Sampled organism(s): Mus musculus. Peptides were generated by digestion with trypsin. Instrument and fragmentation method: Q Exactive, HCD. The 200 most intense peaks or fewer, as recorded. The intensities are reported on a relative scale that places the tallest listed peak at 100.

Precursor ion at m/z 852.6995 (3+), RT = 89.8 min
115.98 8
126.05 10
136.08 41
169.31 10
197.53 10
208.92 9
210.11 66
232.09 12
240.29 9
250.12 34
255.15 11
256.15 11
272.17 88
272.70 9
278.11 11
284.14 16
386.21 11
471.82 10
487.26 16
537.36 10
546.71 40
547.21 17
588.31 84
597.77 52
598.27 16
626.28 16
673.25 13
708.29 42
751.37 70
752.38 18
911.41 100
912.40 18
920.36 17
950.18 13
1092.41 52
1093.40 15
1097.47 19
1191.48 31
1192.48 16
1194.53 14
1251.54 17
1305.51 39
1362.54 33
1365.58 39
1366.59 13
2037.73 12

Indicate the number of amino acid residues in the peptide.
It has 21 residues.

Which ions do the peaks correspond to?
272.17 [y2 +PR] | 386.21 [y3 +N] | 487.26 [y4 +T] | 588.31 [y5 +T] | 751.37 [y6 +Y] | 911.41 [y7 +C[+57.0215]] | 1097.47 [y8 +W] | 1194.53 [y9 +P] | 597.77 [y9(2+)] | 1251.54 [y10 +G] | 626.28 [y10(2+)] | 1365.58 [y11 +N] | 278.11 [b2 +NY] | 708.29 [b5 +C[+57.0215]RN] | 920.36 [b7 +PD] | 1092.41 [b9 +GD] | 546.71 [b9(2+)] | 1191.48 [b10 +V] | 1305.51 [b11 +N] | 1362.54 [b12 +G] | 255.15 [y2-NH3] | 673.25 [b12-NH3(2+)] | 250.12 [a2] | 256.15 [internal PW-CO] | 284.14 [internal PW] | 136.08 [imm Y] | 547.21 [b9(2+) M+1] | 1192.48 [b10 M+1] | 1366.59 [y11 M+1]

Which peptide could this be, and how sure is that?
NYC[+57.0215]RNPDGDVNGPWC[+57.0215]YTTNPR - firm, 99%

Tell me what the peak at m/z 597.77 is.
The annotation at m/z 597.77 is y9(2+), which stands for the last 9 residues (PWCYTTNPR), charge 2+.

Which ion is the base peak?
The annotation at m/z 911.41 is y7, which stands for the last 7 residues (CYTTNPR), charge 1+.